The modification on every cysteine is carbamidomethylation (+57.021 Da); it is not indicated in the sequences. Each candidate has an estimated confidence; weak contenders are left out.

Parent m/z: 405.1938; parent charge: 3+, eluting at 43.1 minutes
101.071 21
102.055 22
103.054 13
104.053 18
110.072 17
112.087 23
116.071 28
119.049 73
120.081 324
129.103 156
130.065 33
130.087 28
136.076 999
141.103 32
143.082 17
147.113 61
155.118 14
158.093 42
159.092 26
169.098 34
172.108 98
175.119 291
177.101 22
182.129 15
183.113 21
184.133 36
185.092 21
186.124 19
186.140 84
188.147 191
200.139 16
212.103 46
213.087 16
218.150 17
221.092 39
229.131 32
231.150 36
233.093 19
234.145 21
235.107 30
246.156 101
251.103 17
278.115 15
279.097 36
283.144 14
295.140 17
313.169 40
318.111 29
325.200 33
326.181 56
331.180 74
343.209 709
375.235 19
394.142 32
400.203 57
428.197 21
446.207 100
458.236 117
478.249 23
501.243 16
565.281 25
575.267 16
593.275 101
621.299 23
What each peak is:
mz,ion
175.12,y(1) +R
246.16,y(2) +A
343.21,y(3) +P
172.11,y(3)++
458.24,y(4) +D
621.30,y(5) +Y
200.14,b(2) +KA
331.18,b(3) +M
446.21,b(4) +D
593.28,b(5) +F
158.09,y(1)-NH3
229.13,y(2)-NH3
325.20,y(3)-H2O
326.18,y(3)-NH3
182.13,b(2)-H2O
183.11,b(2)-NH3
313.17,b(3)-H2O
428.20,b(4)-H2O
575.27,b(5)-H2O
565.28,a(5)
141.10,internal-PA-CO
169.10,internal-PA
185.09,internal-DP-CO
213.09,internal-DP
251.10,internal-YD-CO
279.10,internal-YD
318.11,internal-AMD
394.14,internal-MDF
104.05,M immonium
112.09,R-NH3 immonium
120.08,F immonium
136.08,Y immonium
Peptide candidates: {"KAMDFYDPAR": 0.99}
Formula: C54H80N14O16S | Monoisotopic mass: 1212.5597 Da | Precursor mass error: -0.1 ppm | Cleavages seen: 8 of 9 | Source protein: Bifunctional 3'-phosphoadenosine 5'-phosphosulfate synthase 2 (PAPSS2, O95340) | Residues: 560-569 | Measured neutral mass: 1212.560 Da

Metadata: The sample analysed here came from Homo sapiens. The sample: material: colon tissue; method: LC-MS/MS, Q Exactive HF. Proteins were digested with trypsin. Fragmentation: HCD.